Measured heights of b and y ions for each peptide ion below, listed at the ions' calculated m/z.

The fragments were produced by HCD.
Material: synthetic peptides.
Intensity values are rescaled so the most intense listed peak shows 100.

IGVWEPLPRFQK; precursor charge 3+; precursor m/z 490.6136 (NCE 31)
147.1128 4 y1
171.1128 16 b2
270.1812 3 b3
338.2005 2 y5^2
443.2689 45 y7^2
456.2605 1 b4
507.7902 8 y8^2
585.3031 2 b5
600.8298 22 y9^2
650.3641 4 y10^2
675.3937 30 y5
678.8748 31 y11^2
682.3559 2 b6
788.4777 4 y6
885.5305 100 y7
1014.5731 14 y8
1200.6523 2 y9

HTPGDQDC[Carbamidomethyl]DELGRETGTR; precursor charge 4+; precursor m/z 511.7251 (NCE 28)
175.1190 4 y1
239.1139 35 b2
254.6112 2 b5^2
318.6404 4 b6^2
333.1881 4 y3
360.1934 1 y6^2
376.1539 7 b7^2
388.7041 42 y7^2
393.1881 25 b4
431.8666 8 y11^3
434.2358 6 y4
445.2462 43 y8^2
508.2150 34 b5
509.7674 52 y9^2
512.8951 1 y13^3
563.2784 4 y5
567.2809 100 y10^2
636.2736 12 b6
647.2962 93 y11^2
704.8097 77 y12^2
751.3005 14 b7
768.8390 1 y13^2

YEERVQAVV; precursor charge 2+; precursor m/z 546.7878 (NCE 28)
118.0863 13 y1
217.1547 13 y2
288.1918 1 y3
293.1132 8 b2
403.1956 22 b6^2
438.7141 40 b7^2
488.2484 4 b8^2
578.2569 4 b4
671.4199 2 y6
677.3253 5 b5
800.4625 13 y7
805.3839 22 b6
876.4210 100 b7
929.5051 5 y8
975.4894 29 b8

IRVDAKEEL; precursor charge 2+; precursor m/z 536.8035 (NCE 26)
132.1019 7 y1
261.1445 7 y2
406.7349 21 b7^2
471.2562 100 b8^2
480.2614 50 y8^2
484.2878 29 b4
555.3250 14 b5
589.3192 14 y5
683.4199 36 b6
812.4625 29 b7

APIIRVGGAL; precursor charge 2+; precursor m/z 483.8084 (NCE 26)
132.1019 10 y1
169.0972 19 b2
203.1390 4 y2
282.1812 10 b3
382.7425 5 b8^2
395.2653 2 b4
399.7634 3 y8^2
416.2504 4 y5
418.2610 6 b9^2
448.2898 100 y9^2
551.3664 5 b5
572.3515 15 y6
650.4348 3 b6
685.4355 49 y7
707.4563 2 b7
764.4777 8 b8
798.5196 51 y8
835.5148 13 b9
895.5724 9 y9

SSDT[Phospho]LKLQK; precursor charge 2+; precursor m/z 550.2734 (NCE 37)
147.1128 100 y1
175.0713 49 b2
275.1714 22 y2
290.0983 10 b3
388.2554 42 y3
506.7574 6 y8^2
516.3504 47 y4
629.4344 31 y5
810.4485 16 y6
925.4754 4 y7

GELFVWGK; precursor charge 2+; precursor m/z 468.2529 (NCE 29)
147.1128 8 y1
187.0713 78 b2
204.1343 32 y2
300.1554 21 b3
318.6788 1 y5^2
375.2209 12 y6^2
390.2136 78 y3
447.2238 4 b4
489.2820 66 y4
636.3504 100 y5
749.4344 91 y6

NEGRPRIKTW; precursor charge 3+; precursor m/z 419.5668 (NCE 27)
205.0972 41 y1
244.0928 9 b2
306.1448 19 y2
355.6883 6 b6^2
400.7425 19 y6^2
412.2303 6 b7^2
457.2154 6 b4
476.2778 100 b8^2
507.3038 100 y8^2
526.8016 44 b9^2
571.8251 66 y9^2

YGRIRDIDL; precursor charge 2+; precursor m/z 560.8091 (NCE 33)
132.1019 8 y1
221.0921 2 b2
247.1288 9 y2
323.6928 4 b5^2
377.1932 4 b3
381.2063 80 b6^2
437.7483 7 b7^2
450.7667 2 y7^2
495.2618 100 b8^2
631.3409 6 y5